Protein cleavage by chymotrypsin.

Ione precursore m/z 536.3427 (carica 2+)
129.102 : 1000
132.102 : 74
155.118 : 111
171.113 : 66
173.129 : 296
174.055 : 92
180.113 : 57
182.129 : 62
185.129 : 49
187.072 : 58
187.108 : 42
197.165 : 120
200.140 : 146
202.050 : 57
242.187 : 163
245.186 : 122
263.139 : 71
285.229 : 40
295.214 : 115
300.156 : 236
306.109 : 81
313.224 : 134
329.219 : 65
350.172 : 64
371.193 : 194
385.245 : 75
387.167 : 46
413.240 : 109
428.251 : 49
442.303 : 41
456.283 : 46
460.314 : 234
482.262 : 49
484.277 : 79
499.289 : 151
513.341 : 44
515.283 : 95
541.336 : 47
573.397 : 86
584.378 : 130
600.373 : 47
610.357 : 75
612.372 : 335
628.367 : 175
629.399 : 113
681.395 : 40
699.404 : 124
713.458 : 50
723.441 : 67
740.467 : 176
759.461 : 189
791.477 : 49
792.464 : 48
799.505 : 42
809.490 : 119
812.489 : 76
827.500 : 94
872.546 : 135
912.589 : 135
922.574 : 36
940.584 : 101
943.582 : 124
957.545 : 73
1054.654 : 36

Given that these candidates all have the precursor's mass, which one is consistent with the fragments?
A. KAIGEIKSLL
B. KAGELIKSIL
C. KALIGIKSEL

A, KAIGEIKSLL. Counting the matched b and y ions gives 14 for A, 12 for B and 7 for C.

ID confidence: 99%
Annotated peaks: 132.102 is y1; 245.186 is y2; 460.314 is y4; 573.397 is y5; 759.461 is y7; 872.546 is y8; 943.582 is y9; 200.140 is b2; 313.224 is b3; 499.289 is b5; 612.372 is b6; 740.467 is b7; 827.500 is b8; 940.584 is b9; 442.303 is y4-H2O; 182.129 is b2-H2O; 295.214 is b3-H2O; 482.262 is b5-NH3; 723.441 is b7-NH3; 809.490 is b8-H2O; 922.574 is b9-H2O; 285.229 is a3; 584.378 is a6; 799.505 is a8; 912.589 is a9; 300.156 is IGE internal; 329.219 is IKS internal; 371.193 is AIGE internal; 413.240 is IGEI internal; 428.251 is GEIK internal